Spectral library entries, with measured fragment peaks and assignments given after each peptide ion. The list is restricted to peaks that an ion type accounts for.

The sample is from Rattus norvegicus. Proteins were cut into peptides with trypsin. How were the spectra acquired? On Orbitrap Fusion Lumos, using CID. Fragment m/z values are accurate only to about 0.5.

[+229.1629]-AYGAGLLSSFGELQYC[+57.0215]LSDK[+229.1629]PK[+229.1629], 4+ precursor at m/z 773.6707
  376.30; 0.495 y1
  415.86; 0.206 y3++
  473.32; 1.000 y2
  691.98; 0.275 b12++
  734.88; 0.817 y8++
  762.35; 0.209 b6
  799.06; 0.379 y9++
  855.52; 0.189 y10++
  875.42; 0.303 b7
  894.11; 0.535 b15++
  948.51; 0.666 y12++
  962.51; 0.178 b8
  1022.21; 0.276 y13++
  1030.72; 0.240 b17++
  1031.67; 0.264 b9-H2O
  1074.23; 0.182 b18++
  1109.05; 0.226 y15++
Chance of being right: 99%

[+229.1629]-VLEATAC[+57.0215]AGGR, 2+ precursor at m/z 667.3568
  301.19; 0.216 a1
  329.24; 0.402 b1
  343.11; 0.061 y4-NH3
  442.30; 0.334 b2
  520.21; 0.073 y5
  571.35; 0.469 b3
  591.19; 0.107 y6
  642.38; 0.206 b4
  658.38; 0.449 p-H2O++
  692.25; 0.134 y7
  725.39; 0.076 b5-H2O
  743.40; 0.129 b5
  763.29; 0.562 y8
  796.41; 0.103 b6-H2O
  814.45; 0.181 b6
  892.37; 0.481 y9
  974.49; 0.168 b7
  1005.46; 1.000 y10
  1006.44; 0.064 y10 iso1
  1045.51; 0.127 b8
  1102.56; 0.063 b9
  1159.65; 0.094 b10
Chance of being right: 99%

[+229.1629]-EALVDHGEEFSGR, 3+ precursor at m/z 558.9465
  319.21; 0.025 y3
  359.18; 0.027 b1
  430.22; 0.046 b2
  447.80; 0.464 b6++
  459.73; 0.474 y8++
  466.19; 0.155 y4
  467.39; 0.044 y4 iso1
  476.35; 0.234 b7++
  517.41; 0.107 y9++
  540.83; 0.294 b8++
  543.27; 0.163 b3
  544.38; 0.037 b3 iso1
  553.05; 1.000 p-H2O+++
  577.20; 0.021 y5-H2O
  595.28; 0.247 y5
  596.20; 0.059 y5 iso1
  605.43; 0.220 b9++
  642.34; 0.150 b4
  643.32; 0.037 b4 iso1
  722.32; 0.040 b11++
  724.30; 0.179 y6
  725.19; 0.034 y6 iso1
  757.41; 0.673 b5
  758.38; 0.179 b5 iso1
  781.31; 0.729 y7
  782.31; 0.177 y7 iso1
  918.44; 0.037 y8
Chance of being right: 99%

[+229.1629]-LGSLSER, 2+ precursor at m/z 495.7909
  158.04; 0.097 y1-NH3
  175.12; 0.374 y1
  304.06; 0.045 y2
  315.35; 0.113 a1
  343.14; 0.244 b1
  374.14; 0.089 y3-NH3
  469.30; 0.083 b3-H2O
  486.91; 0.937 p-H2O++
  572.31; 0.071 a4
  582.35; 0.056 b4-H2O
  591.25; 0.077 y5
  600.34; 0.431 b4
  648.30; 0.537 y6
  669.41; 0.112 b5-H2O
  687.36; 0.442 b5
  798.38; 0.201 b6-H2O
  816.44; 1.000 b6
  817.42; 0.050 b6 iso1
Chance of being right: 95%